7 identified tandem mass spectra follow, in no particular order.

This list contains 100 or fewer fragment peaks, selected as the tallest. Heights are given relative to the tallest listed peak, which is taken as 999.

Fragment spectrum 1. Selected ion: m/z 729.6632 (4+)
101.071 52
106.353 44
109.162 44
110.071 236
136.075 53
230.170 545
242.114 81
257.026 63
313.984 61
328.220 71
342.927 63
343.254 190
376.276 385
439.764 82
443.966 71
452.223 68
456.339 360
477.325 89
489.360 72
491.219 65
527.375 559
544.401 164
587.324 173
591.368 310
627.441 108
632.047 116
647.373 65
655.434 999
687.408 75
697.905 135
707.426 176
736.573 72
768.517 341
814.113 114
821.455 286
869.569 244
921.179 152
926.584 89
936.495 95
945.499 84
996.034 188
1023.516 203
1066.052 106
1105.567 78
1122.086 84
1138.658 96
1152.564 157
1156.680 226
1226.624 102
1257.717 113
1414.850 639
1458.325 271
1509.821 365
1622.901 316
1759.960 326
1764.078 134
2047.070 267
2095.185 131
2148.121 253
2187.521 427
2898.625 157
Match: [TMT6plex]-ILAQITGTEHLK[TMT6plex]ESDTENTK[TMT6plex]
Probability correct: 99%
Could also be: -
PTMs: a TMT 6/10/11-plex tag on the N-terminus, a TMT 6/10/11-plex tag on K12 and a TMT 6/10/11-plex tag on K20
Monoisotopic mass: 2914.6220 Da
Bonds covered: 16 of 19
Observed mass: 2914.624 Da
Order not fixed by the main ion series: T8-E9, S14-D15, T16-E17
Peak identities:
655.434: b4
527.375: b3
230.170: whole tag
376.276: y1
1509.821: y9
456.339: b2
768.517: b5
1759.960: y11
1622.901: y10
591.368: y3
821.455: y5
1458.325: precursor(2+)
2047.070: y14
2148.121: y15
869.569: b6
110.071: H immonium
1156.680: b9
1023.516: y7
343.254: b1
587.324: y11(3+)
1152.564: y8
1764.078: b12
2095.185: b15
627.441: a4
1066.052: y15-NH3(2+)
1138.658: b9-H2O
477.325: y2
926.584: b7
647.373: b10(2+)
101.071: Q immonium

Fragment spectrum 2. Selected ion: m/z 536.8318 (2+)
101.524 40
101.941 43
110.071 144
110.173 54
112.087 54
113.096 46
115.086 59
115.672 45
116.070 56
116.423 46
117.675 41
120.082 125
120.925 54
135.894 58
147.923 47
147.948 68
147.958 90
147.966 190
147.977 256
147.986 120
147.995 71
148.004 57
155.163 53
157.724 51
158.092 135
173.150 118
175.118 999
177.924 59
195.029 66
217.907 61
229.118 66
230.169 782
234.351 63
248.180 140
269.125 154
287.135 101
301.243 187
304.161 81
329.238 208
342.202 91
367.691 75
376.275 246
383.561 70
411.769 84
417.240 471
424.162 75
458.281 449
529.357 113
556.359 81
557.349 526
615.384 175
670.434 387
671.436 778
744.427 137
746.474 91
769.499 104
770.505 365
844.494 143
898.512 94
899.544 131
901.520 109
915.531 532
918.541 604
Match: [TMT6plex]-VEVLVER
Probability correct: 98%
Could also be: -
PTMs: a TMT 6/10/11-plex tag on the N-terminus
Monoisotopic mass: 1071.6491 Da
Bonds covered: 6 of 6
Observed mass: 1071.649 Da
Order not fixed by the main ion series: none
Peak identities:
175.118: y1
230.169: whole tag
557.349: b3
458.281: b2
670.434: b4
329.238: b1
301.243: a1
615.384: y5
744.427: y6
158.092: y1-NH3
529.357: a3
769.499: b5
287.135: y2-NH3
342.202: int EVL
304.161: y2
112.087: R-NH3 immonium

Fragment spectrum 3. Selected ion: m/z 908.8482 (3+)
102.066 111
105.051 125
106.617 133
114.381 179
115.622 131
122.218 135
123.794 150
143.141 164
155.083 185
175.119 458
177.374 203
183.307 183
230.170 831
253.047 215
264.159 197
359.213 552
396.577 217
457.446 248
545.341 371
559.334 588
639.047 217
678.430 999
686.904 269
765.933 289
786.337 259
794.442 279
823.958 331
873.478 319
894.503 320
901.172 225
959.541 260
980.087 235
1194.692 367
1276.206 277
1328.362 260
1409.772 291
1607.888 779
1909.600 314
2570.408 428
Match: [TMT6plex]-ETTAQK[TMT6plex]PTGSAGSAVTTPPPLVR
Probability correct: 90%
Could also be: -
PTMs: a TMT 6/10/11-plex tag on the N-terminus and a TMT 6/10/11-plex tag on K6
Monoisotopic mass: 2723.5223 Da
Bonds covered: 9 of 22
Observed mass: 2723.523 Da
Order not fixed by the main ion series: T2-K6, P7-T8, S10-A11, S13-A14, V15-T17, P18-V22
Peak identities:
678.430: y6
230.170: whole tag
1607.888: y17
559.334: b6(2+)
359.213: b1
175.119: y1
1194.692: y12
873.478: b14(2+)
1409.772: y15
765.933: b11(2+)
794.442: b12(2+)
686.904: b9(2+)

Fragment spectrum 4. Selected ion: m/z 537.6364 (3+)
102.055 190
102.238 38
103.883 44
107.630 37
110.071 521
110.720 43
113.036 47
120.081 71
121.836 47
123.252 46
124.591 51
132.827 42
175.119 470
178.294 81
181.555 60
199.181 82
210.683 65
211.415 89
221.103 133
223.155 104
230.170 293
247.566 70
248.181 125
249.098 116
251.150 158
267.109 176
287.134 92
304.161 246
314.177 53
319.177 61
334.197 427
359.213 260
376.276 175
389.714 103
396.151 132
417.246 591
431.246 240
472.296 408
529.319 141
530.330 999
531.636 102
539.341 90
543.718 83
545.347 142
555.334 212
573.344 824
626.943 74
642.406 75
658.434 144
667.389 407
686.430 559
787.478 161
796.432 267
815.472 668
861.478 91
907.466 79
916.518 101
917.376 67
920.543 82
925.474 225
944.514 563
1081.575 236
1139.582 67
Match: [TMT6plex]-ELTLEEHLIER
Probability correct: 99%
Could also be: -
PTMs: a TMT 6/10/11-plex tag on the N-terminus
Monoisotopic mass: 1609.8878 Da
Bonds covered: 10 of 10
Observed mass: 1609.887 Da
Order not fixed by the main ion series: none
Peak identities:
530.330: y4
573.344: b3
815.472: b5
417.246: y3
944.514: b6
686.430: b4
110.071: H immonium
175.119: y1
334.197: y5(2+)
472.296: b2
667.389: y5
230.170: whole tag
796.432: y6
359.213: b1
304.161: y2
1081.575: b7
925.474: y7
555.334: b3-H2O
102.055: E immonium
267.109: int EH
787.478: a5
251.150: int HL
658.434: a4
545.347: a3
396.151: int EEH
249.098: int EH-H2O
223.155: int HL-CO
389.714: y6-H2O(2+)
531.636: precursor-H2O(3+)
916.518: a6
287.134: y2-NH3
907.466: y7-H2O

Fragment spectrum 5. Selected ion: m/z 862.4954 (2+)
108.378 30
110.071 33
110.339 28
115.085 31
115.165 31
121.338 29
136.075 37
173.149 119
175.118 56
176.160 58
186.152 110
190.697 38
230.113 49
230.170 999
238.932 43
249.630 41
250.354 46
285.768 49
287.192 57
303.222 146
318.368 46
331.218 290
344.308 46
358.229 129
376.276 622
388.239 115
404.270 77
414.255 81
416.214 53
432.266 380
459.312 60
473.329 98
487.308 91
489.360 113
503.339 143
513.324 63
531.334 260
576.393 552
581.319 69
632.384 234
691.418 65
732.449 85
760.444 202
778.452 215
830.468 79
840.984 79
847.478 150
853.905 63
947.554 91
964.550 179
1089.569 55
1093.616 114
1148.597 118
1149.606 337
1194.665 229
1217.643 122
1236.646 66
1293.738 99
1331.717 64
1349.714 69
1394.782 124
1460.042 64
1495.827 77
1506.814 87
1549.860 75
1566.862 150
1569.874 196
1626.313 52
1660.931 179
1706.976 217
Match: [TMT6plex]-TTVTQSVSDSLK[TMT6plex]
Probability correct: 99%
Could also be: -
PTMs: a TMT 6/10/11-plex tag on the N-terminus and a TMT 6/10/11-plex tag on K12
Monoisotopic mass: 1722.9769 Da
Bonds covered: 11 of 11
Observed mass: 1722.976 Da
Order not fixed by the main ion series: none
Peak identities:
230.170: whole tag
376.276: y1
576.393: y3
432.266: b2
331.218: b1
531.334: b3
632.384: b4
778.452: y5
760.444: b5
964.550: y7
847.478: b6
303.222: a1
503.339: a3
1148.597: b9
489.360: y2
732.449: a5
414.255: b2-H2O
404.270: a2
691.418: y4
513.324: b3-H2O
416.214: int VTQS
230.113: int TQ

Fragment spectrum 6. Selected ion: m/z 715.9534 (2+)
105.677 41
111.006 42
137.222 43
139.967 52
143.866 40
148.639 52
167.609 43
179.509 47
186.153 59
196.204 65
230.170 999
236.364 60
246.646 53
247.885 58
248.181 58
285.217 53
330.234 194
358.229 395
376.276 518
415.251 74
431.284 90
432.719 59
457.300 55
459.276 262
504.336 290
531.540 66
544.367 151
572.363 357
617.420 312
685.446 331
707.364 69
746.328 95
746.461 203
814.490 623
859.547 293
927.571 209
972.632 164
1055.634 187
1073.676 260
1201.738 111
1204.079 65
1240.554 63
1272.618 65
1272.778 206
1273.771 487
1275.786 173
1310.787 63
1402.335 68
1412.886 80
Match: [TMT6plex]-QTLLEIQK[TMT6plex]
Probability correct: 99%
Could also be: -
PTMs: a TMT 6/10/11-plex tag on the N-terminus and a TMT 6/10/11-plex tag on K8
Monoisotopic mass: 1429.8910 Da
Bonds covered: 7 of 7
Observed mass: 1429.892 Da
Order not fixed by the main ion series: none
Peak identities:
230.170: whole tag
814.490: b5
376.276: y1
358.229: b1
572.363: b3
685.446: b4
617.420: y3
859.547: y5
504.336: y2
459.276: b2
1073.676: y7
927.571: b6
746.461: y4
330.234: a1
1055.634: b7
972.632: y6
544.367: a3
431.284: a2

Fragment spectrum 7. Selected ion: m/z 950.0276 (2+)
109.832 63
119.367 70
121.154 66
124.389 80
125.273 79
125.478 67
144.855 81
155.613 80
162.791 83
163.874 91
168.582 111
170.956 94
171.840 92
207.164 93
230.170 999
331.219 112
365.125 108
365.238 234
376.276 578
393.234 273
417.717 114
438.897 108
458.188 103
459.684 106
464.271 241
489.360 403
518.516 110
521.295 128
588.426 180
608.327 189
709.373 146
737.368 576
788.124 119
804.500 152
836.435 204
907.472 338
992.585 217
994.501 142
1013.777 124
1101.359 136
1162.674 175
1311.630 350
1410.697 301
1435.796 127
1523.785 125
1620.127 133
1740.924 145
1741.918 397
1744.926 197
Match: [TMT6plex]-YAGSEVASTSEVLK[TMT6plex]
Probability correct: 99%
Could also be: -
PTMs: a TMT 6/10/11-plex tag on the N-terminus and a TMT 6/10/11-plex tag on K14
Monoisotopic mass: 1898.0403 Da
Bonds covered: 12 of 13
Observed mass: 1898.041 Da
Order not fixed by the main ion series: S10-E11
Peak identities:
230.170: whole tag
376.276: y1
737.368: b5
489.360: y2
1311.630: b11
907.472: b7
1410.697: b12
393.234: b1
464.271: b2
365.238: a1
992.585: y7
836.435: b6
608.327: b4
588.426: y3
804.500: y5
709.373: a5
994.501: b8
521.295: b3
1435.796: y12
1523.785: b13

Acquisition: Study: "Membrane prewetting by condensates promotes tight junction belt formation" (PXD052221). organism=Canis lupus familiaris. Enzyme: trypsin. Acquired on Orbitrap Fusion Lumos.